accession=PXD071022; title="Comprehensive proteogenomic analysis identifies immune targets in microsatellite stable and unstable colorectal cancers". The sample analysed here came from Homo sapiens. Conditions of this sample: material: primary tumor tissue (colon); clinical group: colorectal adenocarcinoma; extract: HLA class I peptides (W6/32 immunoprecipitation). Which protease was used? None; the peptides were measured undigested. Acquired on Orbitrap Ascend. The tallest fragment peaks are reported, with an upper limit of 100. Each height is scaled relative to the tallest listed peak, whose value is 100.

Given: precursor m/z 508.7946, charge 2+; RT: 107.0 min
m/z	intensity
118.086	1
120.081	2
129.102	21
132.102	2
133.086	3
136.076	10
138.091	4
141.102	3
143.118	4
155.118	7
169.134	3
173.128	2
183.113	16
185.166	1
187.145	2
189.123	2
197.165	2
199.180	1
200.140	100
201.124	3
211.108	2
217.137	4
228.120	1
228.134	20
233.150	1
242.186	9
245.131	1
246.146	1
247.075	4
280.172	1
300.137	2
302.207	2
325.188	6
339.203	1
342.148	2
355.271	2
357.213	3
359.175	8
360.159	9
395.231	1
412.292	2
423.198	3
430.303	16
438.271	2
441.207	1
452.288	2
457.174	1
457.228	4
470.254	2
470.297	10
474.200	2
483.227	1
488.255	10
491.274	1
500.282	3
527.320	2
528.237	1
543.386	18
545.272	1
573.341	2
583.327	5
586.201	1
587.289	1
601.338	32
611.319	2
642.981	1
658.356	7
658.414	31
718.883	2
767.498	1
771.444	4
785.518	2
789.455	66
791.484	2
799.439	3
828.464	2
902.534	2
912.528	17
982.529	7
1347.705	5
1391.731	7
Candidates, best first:
1) NLMDIKIGL [weak, 50%]
2) NIMDIKIGL [weak, 50%]
Fragment matches for the leading candidate:
* 132.102 = y1
* 189.123 = y2
* 200.140 = a2
* 211.108 = b2-NH3
* 217.137 = LM-CO internal
* 228.134 = b2
* 242.186 = IK internal
* 245.131 = LM internal
* 247.075 = MD internal
* 302.207 = y3
* 342.148 = b3-NH3
* 355.271 = IKI internal
* 357.213 = DIK internal
* 359.175 = b3
* 360.159 = LMD internal
* 395.231 = y7^2
* 412.292 = y4-H2O
* 430.303 = y4
* 457.174 = b4-NH3
* 470.297 = DIKI internal
* 474.200 = b4
* 488.255 = MDIK internal
* 500.282 = p-NH3^2
* 543.386 = y5
* 587.289 = b5
* 658.414 = y6
* 771.444 = y7-H2O
* 789.455 = y7
* 828.464 = b7
* 902.534 = y8